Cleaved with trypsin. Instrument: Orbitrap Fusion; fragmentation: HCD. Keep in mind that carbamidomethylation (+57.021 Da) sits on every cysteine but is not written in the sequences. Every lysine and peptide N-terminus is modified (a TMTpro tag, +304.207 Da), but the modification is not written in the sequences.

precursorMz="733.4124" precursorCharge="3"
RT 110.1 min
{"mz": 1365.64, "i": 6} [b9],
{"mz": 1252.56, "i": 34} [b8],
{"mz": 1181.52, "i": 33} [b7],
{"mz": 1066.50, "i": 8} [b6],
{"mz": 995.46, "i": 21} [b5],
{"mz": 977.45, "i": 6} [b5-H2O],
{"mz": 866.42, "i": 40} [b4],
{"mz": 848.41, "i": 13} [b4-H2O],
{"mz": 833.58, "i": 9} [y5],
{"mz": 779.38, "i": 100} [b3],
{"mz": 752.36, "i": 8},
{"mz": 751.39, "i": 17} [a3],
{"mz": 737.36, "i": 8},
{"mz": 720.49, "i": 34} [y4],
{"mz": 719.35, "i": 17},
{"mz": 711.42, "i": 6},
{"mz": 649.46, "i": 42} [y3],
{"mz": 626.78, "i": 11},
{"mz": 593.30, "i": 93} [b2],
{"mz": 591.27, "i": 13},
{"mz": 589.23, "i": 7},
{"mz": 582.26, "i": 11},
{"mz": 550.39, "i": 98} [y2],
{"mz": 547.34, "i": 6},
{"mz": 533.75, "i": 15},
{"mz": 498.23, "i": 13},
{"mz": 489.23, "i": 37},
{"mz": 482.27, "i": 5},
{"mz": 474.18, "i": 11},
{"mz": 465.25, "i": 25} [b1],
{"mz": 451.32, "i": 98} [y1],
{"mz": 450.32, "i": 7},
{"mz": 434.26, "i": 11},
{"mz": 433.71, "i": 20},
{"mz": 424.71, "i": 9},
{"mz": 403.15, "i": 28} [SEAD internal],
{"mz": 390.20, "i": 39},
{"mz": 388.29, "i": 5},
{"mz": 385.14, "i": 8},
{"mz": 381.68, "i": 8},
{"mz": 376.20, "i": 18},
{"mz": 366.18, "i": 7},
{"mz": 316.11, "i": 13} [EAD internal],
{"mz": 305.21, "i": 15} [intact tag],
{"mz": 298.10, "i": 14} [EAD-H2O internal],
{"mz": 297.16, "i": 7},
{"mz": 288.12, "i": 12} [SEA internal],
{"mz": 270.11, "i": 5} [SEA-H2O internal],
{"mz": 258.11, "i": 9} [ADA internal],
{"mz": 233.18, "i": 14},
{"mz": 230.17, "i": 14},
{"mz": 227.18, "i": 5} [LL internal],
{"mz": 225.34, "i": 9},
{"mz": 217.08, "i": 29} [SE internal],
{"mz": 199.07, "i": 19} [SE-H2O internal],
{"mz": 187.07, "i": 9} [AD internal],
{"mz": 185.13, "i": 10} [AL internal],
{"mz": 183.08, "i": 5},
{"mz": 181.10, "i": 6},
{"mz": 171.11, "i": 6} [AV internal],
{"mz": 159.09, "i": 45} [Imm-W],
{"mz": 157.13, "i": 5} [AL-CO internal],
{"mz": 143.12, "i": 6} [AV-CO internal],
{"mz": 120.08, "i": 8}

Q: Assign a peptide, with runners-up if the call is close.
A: CQWSEADALLAVVK
Confidence: 99%

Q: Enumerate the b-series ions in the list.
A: b1, b2, b3, b4, b5, b6, b7, b8 and b9.

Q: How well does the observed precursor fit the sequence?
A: We calculate m/z 733.4093, so the error is +4.2 ppm.